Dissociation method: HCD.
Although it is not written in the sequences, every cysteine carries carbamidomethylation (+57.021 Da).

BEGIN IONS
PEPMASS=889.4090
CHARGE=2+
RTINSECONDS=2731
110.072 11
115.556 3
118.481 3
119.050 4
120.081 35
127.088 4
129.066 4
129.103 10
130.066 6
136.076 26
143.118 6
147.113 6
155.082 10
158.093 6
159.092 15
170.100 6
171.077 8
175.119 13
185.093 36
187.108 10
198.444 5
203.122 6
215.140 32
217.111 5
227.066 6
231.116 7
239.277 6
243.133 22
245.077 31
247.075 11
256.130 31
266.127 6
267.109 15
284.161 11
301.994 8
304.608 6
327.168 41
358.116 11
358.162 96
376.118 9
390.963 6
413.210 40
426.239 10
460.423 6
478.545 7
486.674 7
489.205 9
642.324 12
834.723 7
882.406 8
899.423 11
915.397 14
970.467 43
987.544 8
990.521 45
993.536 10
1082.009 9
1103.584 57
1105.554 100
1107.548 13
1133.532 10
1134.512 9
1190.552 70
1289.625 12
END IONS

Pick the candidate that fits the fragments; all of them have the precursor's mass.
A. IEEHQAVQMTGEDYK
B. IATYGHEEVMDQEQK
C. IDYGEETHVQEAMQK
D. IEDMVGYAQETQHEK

D = IEDMVGYAQETQHEK. Matched b and y ions: 2 for A, 1 for B, 2 for C and 11 for D.

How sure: almost certain, 99%
Assigned peaks:
- y1, 147.11
- y3, 413.21
- y5, 642.32
- y7, 899.42
- y8, 970.47
- y9, 1133.53
- y10, 1190.55
- y11, 1289.63
- b2, 243.13
- b3, 358.16
- b4, 489.21
- y1-H2O, 129.10
- y7-NH3, 882.41
- a2, 215.14
- internal EDM, 376.12
- immonium H, 110.07
- immonium Y, 136.08